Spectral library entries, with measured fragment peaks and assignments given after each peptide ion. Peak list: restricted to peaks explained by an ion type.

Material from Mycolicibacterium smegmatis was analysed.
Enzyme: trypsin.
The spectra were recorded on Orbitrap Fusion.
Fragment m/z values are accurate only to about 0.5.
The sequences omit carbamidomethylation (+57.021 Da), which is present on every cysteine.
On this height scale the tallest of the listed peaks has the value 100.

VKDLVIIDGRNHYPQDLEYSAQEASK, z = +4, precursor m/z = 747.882
129.1|100 y1-H2O
136.1|62 Y immonium
147.1|21 y1
228.2|16 b2
234.1|13 y2
305.3|16 y3
343.3|16 b3
434.2|13 y4
456.2|12 b4
633.3|22 y6
720.4|34 y7
814.8|21 y14²⁺
845.4|15 y22³⁺
883.4|57 y8
932.7|34 b16²⁺
940.5|20 y16²⁺
989.0|14 b17²⁺
1012.5|24 y9
1053.8|19 b18²⁺
1161.3|20 y20²⁺
Probability correct: 99%

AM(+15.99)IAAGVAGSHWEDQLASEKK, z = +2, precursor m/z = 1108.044
129.1|73 y1-H2O
147.1|24 y1
219.1|100 b2
275.2|64 y2
332.2|80 b3
386.2|33 y3-H2O or b4-NH3
403.3|42 b4
446.3|26 a5
474.3|20 b5
491.3|48 y4
503.4|24 a6
531.3|32 b6
562.3|44 y5
602.4|31 a7
630.4|37 b7
675.4|21 y6
786.5|28 y7-NH3
793.6|44 y14²⁺
803.5|55 y7
828.5|18 b10-NH3
843.0|18 y15²⁺
871.7|42 y16²⁺
918.6|35 y8
942.7|56 y18²⁺
982.5|18 b11
999.3|45 y19²⁺
1047.7|23 y9
1099.3|38 prec-H2O²⁺
1233.7|47 y10
1352.7|18 y11-H2O
1370.8|18 y11
Probability correct: 99%